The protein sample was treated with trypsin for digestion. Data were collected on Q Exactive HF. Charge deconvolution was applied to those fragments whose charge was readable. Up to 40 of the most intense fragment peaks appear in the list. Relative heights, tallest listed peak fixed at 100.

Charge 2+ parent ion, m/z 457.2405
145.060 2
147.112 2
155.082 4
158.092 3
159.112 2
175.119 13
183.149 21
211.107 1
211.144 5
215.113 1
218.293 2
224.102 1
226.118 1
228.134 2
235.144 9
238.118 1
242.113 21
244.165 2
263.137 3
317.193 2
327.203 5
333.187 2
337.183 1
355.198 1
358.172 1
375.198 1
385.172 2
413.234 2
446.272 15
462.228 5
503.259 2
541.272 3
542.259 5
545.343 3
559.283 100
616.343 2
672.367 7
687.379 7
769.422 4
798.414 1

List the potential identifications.
SGPLPSAER
Assignment confidence: very high
Could also be: none in contention

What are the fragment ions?
y5	559.283
int(PL-28)	183.149
b3	242.113
y1	175.119
y6	672.367
a4	327.203
y5-17	542.259
int(PL)	211.144
y4	462.228
y7	769.422
int(GP)	155.082
y1-17	158.092
y5-18	541.272
int(PSAE)	385.172
b2	145.060
b3-18	224.102
y3	375.198
y3-17	358.172
b4	355.198

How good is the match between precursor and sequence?
Taking 457.2405 as the calculated m/z, the error equals -0.1 ppm.

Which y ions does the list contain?
y1, y3, y4, y5, y6 and y7.

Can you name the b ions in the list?
b2, b3 and b4.

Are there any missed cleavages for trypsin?
Zero missed sites.